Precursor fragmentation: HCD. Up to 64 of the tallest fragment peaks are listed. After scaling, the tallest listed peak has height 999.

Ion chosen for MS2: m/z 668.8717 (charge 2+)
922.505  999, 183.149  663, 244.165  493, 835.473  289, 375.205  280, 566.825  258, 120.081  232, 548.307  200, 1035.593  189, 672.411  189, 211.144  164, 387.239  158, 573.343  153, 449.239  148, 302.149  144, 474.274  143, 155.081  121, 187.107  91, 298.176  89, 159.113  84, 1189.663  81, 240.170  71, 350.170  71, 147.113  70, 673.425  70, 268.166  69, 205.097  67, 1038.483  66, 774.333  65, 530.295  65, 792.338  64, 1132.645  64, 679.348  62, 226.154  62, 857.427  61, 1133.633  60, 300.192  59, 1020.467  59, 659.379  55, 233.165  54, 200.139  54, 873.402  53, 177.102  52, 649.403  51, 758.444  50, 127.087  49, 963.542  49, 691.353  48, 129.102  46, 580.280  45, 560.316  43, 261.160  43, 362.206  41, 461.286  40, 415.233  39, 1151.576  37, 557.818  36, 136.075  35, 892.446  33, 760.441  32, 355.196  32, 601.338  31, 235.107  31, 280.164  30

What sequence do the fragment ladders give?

The precursor appears at m/z 668.8717 with charge 2+; its neutral mass is 1335.729 Da.

From a start of water plus a proton (19.018), the y ions read from the C-terminal end:
y1 147.113: +128.095 = K
y2 244.165: +97.052 = P
y3 375.205: +131.040 = M
y4 474.274: +99.069 = V
y5 573.343: +99.069 = V
y6 672.411: +99.068 = V
y7 835.473: +163.062 = Y
y8 922.505: +87.032 = S
y9 1035.593: +113.088 = L/I
y10 1132.645: +97.052 = P
y11 1189.663: +57.018 = G
Last y ion to whole peptide (MH+): 147.07 = F

b ladder, read from the N-terminal end, beginning with a proton (1.007):
b2 205.097: +204.090 = possibly F + G (order not shown)
b3 302.149: +97.052 = P
b4 415.233: +113.084 = L/I

Record: peptide FGPISYVVVMPK, matched; mass 1335.726 Da, calculated. Telling L from I takes more than these masses.

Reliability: confident, 99%
Peak labels:
120.081 → imm F
127.087 → int(GP-CO)
129.102 → y1-H2O
136.075 → imm Y
147.113 → y1
155.081 → int(GP)
177.102 → a2
183.149 → int(PI-CO)
205.097 → b2
211.144 → int(PI)
226.154 → y2-H2O
244.165 → y2
268.166 → int(GPI)
280.164 → int(PIS-H2O)
298.176 → int(PIS)
302.149 → b3
350.170 → int(SYV)
355.196 → int(GPIS)
362.206 → int(YVV)
375.205 → y3
387.239 → a4
415.233 → b4
449.239 → int(SYVV)
474.274 → y4
557.818 → y10-H2O 2+
566.825 → y10 2+
573.343 → y5
659.379 → int(PISYVV)
672.411 → y6
835.473 → y7
922.505 → y8
1035.593 → y9
1132.645 → y10
1189.663 → y11